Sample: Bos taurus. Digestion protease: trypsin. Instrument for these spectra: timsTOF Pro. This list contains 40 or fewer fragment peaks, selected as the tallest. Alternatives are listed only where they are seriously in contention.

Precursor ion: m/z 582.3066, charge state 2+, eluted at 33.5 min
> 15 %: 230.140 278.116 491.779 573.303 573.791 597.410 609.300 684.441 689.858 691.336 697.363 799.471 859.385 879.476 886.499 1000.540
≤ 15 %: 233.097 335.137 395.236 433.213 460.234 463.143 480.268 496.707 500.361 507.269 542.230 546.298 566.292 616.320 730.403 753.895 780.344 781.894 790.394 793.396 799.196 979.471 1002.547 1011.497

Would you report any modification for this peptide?
No, there is none to report.

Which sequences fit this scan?
YNSDSPLVLR, secure, 99%

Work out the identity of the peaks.
m/z 278.116: b2
m/z 463.143: b4-NH3
m/z 491.779: y9-H2O 2+
m/z 500.361: y4
m/z 573.303: parent-H2O 2+
m/z 573.791: parent-NH3 2+
m/z 597.410: y5
m/z 684.441: y6
m/z 799.471: y7
m/z 859.385: b8-NH3
m/z 886.499: y8
m/z 1000.540: y9